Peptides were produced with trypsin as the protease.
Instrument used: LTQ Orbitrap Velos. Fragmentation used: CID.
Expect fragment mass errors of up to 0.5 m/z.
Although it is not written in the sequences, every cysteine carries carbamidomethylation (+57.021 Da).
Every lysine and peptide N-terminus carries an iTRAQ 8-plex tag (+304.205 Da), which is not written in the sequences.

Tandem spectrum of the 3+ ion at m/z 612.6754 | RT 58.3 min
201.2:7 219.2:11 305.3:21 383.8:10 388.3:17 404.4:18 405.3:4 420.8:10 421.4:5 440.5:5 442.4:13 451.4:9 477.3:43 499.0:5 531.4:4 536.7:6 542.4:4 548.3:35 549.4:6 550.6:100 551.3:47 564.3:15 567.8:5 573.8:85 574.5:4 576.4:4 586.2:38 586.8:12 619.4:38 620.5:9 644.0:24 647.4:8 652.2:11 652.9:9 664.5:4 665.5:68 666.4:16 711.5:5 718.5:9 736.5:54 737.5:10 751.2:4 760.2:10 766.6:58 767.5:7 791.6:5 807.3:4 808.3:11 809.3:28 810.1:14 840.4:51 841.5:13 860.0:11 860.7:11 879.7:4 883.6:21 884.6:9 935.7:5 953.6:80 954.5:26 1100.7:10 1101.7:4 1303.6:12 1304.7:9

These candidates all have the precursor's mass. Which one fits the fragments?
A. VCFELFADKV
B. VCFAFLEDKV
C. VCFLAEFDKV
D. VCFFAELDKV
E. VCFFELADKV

Choice A, VCFELFADKV.

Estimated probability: 99%
Annotated peaks:
665.5 y3
736.5 y4
883.6 y5
442.4 y5^2
499.0 y6^2
404.4 b1
564.3 b2
711.5 b3
840.4 b4
420.8 b4^2
953.6 b5
477.3 b5^2
1100.7 b6
586.2 b7^2
644.0 b8^2
860.0 b9^2
647.4 y3-H2O
718.5 y4-H2O
550.6 b6^2 or y2
405.3 b1 13C
666.4 y3 13C
737.5 y4 13C
841.5 b4 13C
884.6 y5 13C
954.5 b5 13C
1101.7 b6 13C